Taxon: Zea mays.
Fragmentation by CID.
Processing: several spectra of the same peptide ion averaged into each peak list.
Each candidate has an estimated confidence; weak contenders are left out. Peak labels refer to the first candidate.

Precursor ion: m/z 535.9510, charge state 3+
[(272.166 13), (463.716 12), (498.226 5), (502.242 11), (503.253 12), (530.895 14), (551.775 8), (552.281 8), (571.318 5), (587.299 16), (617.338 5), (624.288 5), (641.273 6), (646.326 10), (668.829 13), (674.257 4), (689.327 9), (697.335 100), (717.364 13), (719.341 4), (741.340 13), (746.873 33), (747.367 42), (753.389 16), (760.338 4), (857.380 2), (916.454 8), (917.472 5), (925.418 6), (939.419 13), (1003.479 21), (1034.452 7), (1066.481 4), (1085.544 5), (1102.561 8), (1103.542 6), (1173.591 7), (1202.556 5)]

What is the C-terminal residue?
Lysine (K).

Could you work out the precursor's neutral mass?
The expression (m/z − 1.00728) × 3 evaluates to 1604.831 Da.

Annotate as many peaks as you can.
503.253 y4; 753.389 y6 +HL; 916.454 y7 +Y; 1003.479 y8 +S; 502.242 y8++; 1102.561 y9 +V; 551.775 y9++; 1173.591 y10 +A; 587.299 y10++; 668.829 y11++ +Y; 697.335 y12++ +G; 746.873 y13++ +V; 552.281 b10++; 1085.544 b10-H2O; 747.367 y13++ 13C; 917.472 y7 13C

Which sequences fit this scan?
* IVGYAVSYHLNQNK, probability 99%

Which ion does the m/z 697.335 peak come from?
That's y12++ at m/z 697.335, in other words the last 12 residues (GYAVSYHLNQNK), charge 2+.

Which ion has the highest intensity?
m/z 697.335 is assigned as y12++, that is, the last 12 residues (GYAVSYHLNQNK), charge 2+.